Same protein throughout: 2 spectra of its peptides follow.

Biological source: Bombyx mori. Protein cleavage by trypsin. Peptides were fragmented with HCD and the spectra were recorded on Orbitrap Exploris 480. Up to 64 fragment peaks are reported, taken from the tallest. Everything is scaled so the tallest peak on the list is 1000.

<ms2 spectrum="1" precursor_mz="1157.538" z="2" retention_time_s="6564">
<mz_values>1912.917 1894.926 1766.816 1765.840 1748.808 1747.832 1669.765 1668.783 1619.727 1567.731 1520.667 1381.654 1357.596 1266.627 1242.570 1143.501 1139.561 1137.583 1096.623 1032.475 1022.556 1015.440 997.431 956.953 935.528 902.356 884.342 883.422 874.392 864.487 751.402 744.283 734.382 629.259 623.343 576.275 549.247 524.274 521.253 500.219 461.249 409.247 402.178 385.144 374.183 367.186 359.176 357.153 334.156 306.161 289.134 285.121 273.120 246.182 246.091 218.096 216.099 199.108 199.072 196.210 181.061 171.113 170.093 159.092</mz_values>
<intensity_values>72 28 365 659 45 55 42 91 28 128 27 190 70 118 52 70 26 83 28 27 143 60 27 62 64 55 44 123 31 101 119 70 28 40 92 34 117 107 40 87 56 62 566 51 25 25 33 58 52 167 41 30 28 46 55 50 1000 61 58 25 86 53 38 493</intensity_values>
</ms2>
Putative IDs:
- SQWFPTWDEDSALQVDYVK - confident
What each peak is: Imm-W 159.092, internal PT-28 171.113, b2-17 199.072, internal PT 199.108, b2 216.099, y2 246.182, internal WF-28 306.161, internal WF 334.156, a3 374.183, b3 402.178, y3 409.247, internal PTWD 500.219, a4 521.253, y4 524.274, b4 549.247, y5 623.343, internal PTWDE 629.259, y6-17 734.382, internal PTWDED 744.283, y6 751.402, y7 864.487, y15^2+ 883.422, y8 935.528, y16^2+ 956.953, y9 1022.556, y10 1137.583, y11 1266.627, y12 1381.654, y13 1567.731, y14 1668.783, y15-18 1747.832, y15-17 1748.808, y15 1765.840, y16 1912.917

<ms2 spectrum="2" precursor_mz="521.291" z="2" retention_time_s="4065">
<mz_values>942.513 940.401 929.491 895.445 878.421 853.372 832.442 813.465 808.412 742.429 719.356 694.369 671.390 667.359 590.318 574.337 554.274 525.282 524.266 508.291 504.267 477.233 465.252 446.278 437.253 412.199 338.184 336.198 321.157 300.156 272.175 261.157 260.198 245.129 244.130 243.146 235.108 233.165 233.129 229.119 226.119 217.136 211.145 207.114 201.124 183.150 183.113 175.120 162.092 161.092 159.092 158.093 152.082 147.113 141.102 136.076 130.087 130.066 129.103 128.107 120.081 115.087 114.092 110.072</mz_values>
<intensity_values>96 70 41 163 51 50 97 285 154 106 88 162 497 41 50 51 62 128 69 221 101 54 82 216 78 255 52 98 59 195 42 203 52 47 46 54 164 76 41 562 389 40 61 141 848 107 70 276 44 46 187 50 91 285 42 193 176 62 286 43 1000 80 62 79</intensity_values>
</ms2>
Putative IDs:
- VEAAPQWLK - confident
What each peak is: y1-18 129.103, y1-17 130.087, y1 147.113, Imm-W 159.092, a2 201.124, b2 229.119, y2 260.198, b3 300.156, y5^2+ 336.198, internal PQW 412.199, y3 446.278, internal PQWL 525.282, y4 574.337, y5 671.390, y6 742.429, y7 813.465, y8 942.513

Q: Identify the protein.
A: Beta-1,3-glucan-binding protein (Q9NL89).

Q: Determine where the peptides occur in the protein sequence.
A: VEAAPQWLK (415-423), SQWFPTWDEDSALQVDYVK (473-491).

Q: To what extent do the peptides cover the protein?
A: Of the 495 residues in the protein, the peptides cover 28, or 6%.